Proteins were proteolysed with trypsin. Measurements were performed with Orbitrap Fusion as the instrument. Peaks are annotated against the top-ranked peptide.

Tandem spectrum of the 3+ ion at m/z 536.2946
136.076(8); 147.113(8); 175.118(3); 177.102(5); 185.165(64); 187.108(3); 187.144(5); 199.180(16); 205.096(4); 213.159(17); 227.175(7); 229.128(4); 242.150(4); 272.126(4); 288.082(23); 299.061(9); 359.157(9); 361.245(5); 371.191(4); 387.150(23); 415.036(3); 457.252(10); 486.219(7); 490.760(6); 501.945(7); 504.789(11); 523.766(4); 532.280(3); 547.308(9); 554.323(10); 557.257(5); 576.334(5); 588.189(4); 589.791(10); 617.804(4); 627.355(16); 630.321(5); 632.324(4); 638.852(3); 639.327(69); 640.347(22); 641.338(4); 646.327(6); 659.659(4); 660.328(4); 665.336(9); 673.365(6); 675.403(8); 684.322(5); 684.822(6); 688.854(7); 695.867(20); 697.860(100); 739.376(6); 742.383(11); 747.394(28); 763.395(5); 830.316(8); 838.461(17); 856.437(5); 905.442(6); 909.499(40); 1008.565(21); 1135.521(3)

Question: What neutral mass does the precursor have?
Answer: 1605.862 Da, the result of (m/z minus 1.00728) times 3.

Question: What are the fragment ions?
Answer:
147.113	y1
361.245	y3
547.308	y5
675.403	y6
838.461	y7
909.499	y8
1008.565	y9
504.789	y9²⁺
554.323	y10²⁺
640.347	y12²⁺
697.860	y13²⁺
747.394	y14²⁺
213.159	b2
688.854	y13-H2O²⁺
665.336	b13-H2O²⁺
185.165	a2
272.126	int VDG
288.082	int DGD
371.191	int GDVV
387.150	int VDGD
136.076	imm. Y

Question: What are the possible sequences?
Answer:
1. LVDGDVVAYKGETIK - 0.99

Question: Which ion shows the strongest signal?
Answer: The annotation at m/z 697.860 is y13²⁺, which stands for the last 13 residues (DGDVVAYKGETIK), charge 2+.

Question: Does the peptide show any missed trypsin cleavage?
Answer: Missed sites: 1, after K10.

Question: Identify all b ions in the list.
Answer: b2.